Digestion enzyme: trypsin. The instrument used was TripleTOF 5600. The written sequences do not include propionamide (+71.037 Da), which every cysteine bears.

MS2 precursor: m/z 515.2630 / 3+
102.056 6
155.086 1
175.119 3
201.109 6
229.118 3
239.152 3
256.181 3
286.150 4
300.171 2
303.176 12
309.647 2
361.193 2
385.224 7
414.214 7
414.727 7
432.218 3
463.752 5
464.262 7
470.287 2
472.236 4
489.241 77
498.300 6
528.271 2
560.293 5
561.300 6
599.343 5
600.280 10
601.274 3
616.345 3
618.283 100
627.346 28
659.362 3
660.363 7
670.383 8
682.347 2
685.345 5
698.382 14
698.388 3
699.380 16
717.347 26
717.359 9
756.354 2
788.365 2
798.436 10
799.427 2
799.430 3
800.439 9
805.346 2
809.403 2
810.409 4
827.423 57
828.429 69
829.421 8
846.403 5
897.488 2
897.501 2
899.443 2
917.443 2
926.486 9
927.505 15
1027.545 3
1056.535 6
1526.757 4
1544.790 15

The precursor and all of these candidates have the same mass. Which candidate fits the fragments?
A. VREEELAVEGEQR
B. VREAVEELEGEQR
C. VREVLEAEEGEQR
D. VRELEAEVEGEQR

Choose D, VRELEAEVEGEQR. How many b and y ions match? 15 for A, 12 for B, 12 for C and 20 for D.

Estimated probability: 0.99
Annotation: 618.283: y5 | 489.241: y4 | 827.423: b7 | 627.346: b5 | 717.347: y6 | 698.382: b6 | 303.176: y2 | 600.280: y5-H2O | 926.486: b8 | 670.383: a6 | 385.224: b3 | 414.214: b7^2 | 498.300: b4 | 102.056: E immonium | 463.752: b8^2 | 846.403: y7 | 685.345: b12^2 | 286.150: y2-NH3 | 810.409: b7-NH3 | 229.118: int(EV) | 175.119: y1 | 239.152: b2-NH3 | 432.218: y3 | 799.430: a7 | 256.181: b2 | 309.647: y5^2 | 528.271: b9^2 | 917.443: y8 | 809.403: b7-H2O